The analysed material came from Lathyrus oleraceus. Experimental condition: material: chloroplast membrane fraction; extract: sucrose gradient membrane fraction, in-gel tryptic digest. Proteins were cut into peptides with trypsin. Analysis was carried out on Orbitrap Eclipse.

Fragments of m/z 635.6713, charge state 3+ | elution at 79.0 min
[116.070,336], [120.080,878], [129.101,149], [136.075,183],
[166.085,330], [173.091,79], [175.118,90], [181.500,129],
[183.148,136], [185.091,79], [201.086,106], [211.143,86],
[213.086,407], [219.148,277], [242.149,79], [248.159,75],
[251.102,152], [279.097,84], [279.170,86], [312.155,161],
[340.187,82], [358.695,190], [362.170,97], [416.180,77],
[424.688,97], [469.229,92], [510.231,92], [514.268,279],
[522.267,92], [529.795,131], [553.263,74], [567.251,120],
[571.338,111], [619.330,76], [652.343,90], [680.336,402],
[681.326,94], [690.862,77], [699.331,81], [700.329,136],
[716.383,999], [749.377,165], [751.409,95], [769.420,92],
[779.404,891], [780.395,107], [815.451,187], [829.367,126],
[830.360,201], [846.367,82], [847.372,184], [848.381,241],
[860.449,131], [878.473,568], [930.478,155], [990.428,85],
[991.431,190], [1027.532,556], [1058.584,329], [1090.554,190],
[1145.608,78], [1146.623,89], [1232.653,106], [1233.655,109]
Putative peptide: DTGVHGLVVPDVPLEETK
Match probability: 99%
Alternative assignments: none close
Elemental formula: C84H137N21O29; Calculated monoisotopic mass: 1903.9891 Da; Error: +1.6 ppm; Intensity explained: 53%; Bonds covered: 10 of 17; From protein: CTPxI (KIW84_031560, A0A9D4XQU6); Protein's organism: Pisum sativum; Observed mass: 1903.992 Da; Order taken from the database: D1-H5, L14-E16, T17-K18
What each peak is:
  116.070 y2-NH3 2+
  129.101 y1-H2O
  183.148 internal PL-CO
  185.091 internal PD-CO
  211.143 internal PL
  213.086 internal PD
  248.159 y2
  312.155 internal VPD
  340.187 internal PLE
  358.695 y6 2+
  469.229 internal PLEE
  510.231 b5
  514.268 y9 2+
  567.251 b6
  619.330 y5
  652.343 a7
  680.336 b7
  716.383 y6
  751.409 a8
  779.404 b8
  815.451 y7
  878.473 b9
  930.478 y8
  1027.532 y9
  1090.554 b11